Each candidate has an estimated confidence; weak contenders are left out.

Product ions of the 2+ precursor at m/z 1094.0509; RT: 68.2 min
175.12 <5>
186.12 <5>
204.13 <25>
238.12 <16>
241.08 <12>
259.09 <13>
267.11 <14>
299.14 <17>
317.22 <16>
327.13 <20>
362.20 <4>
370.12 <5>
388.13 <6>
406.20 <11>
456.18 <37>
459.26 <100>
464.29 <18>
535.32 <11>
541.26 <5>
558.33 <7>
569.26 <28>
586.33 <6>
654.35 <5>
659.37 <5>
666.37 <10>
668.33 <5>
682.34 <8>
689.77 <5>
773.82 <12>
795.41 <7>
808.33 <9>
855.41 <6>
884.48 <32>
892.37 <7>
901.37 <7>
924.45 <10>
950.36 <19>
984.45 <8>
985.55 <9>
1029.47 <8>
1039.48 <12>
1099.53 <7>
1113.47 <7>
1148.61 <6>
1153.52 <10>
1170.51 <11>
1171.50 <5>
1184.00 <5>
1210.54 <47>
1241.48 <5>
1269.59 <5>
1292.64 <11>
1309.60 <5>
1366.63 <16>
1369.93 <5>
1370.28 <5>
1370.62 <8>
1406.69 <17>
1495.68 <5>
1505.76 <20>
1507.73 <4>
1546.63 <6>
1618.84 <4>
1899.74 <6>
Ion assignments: 204.13 y2 +GK, 362.20 y4 +TG, 459.26 y5 +P, 558.33 y6 +V, 659.37 y7 +T, 884.48 y9 +PQ, 1292.64 y13, 1406.69 y14 +N, 1505.76 y15 +V, 1618.84 y16 +I, 327.13 b2 +YY, 456.18 b3 +E, 569.26 b4 +L, 682.34 b5 +I, 186.12 y2-H2O, 299.14 a2, 541.26 a4, 654.35 a5, 406.20 internal-YEL
Likeliest peptide: YYELIVNGSYTPQTVPTGGK
Probability: 99%
Chemical formula: C100H151N23O32
Monoisotopic mass: 2186.0895 Da
Precursor error: -1.1 ppm
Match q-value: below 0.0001

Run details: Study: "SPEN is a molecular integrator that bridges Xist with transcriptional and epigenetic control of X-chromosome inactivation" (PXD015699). The sample material stems from Mus musculus. Sample conditions: material: nuclear extract; extract: GFP-trap immunoprecipitate. Proteins were subjected to digestion with trypsin. Data were collected with HCD fragmentation on Q Exactive HF-X.